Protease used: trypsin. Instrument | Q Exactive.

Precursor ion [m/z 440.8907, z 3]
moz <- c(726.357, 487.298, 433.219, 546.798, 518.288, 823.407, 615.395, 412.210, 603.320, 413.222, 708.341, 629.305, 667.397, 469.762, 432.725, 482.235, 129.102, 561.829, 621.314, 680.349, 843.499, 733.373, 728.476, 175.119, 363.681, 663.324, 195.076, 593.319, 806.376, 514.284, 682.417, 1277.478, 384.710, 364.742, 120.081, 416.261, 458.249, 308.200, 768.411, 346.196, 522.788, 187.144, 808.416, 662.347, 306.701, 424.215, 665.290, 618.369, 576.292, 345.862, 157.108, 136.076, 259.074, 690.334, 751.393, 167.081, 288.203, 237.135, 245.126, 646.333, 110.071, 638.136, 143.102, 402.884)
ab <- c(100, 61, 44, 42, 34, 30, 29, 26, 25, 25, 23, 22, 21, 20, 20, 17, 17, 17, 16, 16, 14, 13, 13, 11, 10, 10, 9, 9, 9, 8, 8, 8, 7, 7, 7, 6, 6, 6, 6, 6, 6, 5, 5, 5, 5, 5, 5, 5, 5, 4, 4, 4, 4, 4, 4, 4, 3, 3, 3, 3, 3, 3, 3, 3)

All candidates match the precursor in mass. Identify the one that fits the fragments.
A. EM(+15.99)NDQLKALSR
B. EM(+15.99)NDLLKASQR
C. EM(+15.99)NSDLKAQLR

Answer: C, EM(+15.99)NSDLKAQLR. Matched b and y ions per candidate: 2 for A, 2 for B and 10 for C.

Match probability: 99%
Explained peaks: 157.108 y1-H2O | 175.119 y1 | 259.074 b2-H2O | 288.203 y2 | 308.200 y5^2 | 364.742 y6^2 | 416.261 y3 | 487.298 y4 | 514.284 y9-NH3^2 | 522.788 y9^2 | 615.395 y5 | 728.476 y6 | 843.499 y7